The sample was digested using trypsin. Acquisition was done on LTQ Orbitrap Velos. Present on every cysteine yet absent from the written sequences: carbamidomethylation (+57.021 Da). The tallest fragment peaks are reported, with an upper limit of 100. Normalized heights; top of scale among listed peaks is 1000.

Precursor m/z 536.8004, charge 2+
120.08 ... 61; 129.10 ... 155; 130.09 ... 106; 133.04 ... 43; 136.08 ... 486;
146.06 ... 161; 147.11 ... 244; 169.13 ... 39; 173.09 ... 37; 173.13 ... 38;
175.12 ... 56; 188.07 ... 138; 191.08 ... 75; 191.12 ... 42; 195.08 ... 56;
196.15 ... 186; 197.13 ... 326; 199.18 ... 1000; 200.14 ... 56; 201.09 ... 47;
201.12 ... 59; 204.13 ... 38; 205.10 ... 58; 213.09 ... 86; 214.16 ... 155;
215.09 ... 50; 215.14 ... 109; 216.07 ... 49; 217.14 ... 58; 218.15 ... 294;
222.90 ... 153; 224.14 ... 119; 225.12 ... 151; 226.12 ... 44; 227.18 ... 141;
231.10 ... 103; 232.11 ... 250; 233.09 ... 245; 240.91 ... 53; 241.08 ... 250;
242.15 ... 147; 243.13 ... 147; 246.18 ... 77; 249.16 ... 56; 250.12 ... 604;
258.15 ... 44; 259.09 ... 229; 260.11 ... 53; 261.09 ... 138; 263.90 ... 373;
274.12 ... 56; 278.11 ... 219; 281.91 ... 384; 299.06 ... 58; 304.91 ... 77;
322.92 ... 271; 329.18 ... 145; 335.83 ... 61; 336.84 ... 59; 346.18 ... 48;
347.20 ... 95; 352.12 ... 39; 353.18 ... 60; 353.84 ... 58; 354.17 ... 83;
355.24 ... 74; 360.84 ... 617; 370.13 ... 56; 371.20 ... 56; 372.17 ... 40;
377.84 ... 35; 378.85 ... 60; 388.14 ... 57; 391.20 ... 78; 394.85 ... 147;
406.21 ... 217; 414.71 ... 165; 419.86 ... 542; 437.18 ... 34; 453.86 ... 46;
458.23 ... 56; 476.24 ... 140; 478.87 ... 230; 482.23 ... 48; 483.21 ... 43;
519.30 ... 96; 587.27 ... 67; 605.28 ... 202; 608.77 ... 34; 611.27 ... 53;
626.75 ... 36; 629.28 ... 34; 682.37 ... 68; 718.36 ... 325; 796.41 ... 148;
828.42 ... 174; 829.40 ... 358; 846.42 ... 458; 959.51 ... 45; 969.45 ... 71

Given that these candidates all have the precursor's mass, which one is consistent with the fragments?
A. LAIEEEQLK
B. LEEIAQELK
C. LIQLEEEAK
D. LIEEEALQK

It's C: LIQLEEEAK. Matches (b and y ions) = 2 for A, 4 for B, 10 for C and 4 for D.

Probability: 99%
Fragment matches: [(147.11, "y1"), (218.15, "y2"), (347.20, "y3"), (476.24, "y4"), (605.28, "y5"), (718.36, "y6"), (846.42, "y7"), (959.51, "y8"), (227.18, "b2"), (355.24, "b3"), (129.10, "y1-18"), (130.09, "y1-17"), (200.14, "y2-18"), (201.12, "y2-17"), (329.18, "y3-18"), (458.23, "y4-18"), (587.27, "y5-18"), (828.42, "y7-18"), (829.40, "y7-17"), (414.71, "y7-18^2"), (199.18, "a2"), (353.18, "int QLE-18"), (370.13, "int EEE-18"), (371.20, "int QLE"), (388.14, "int EEE")]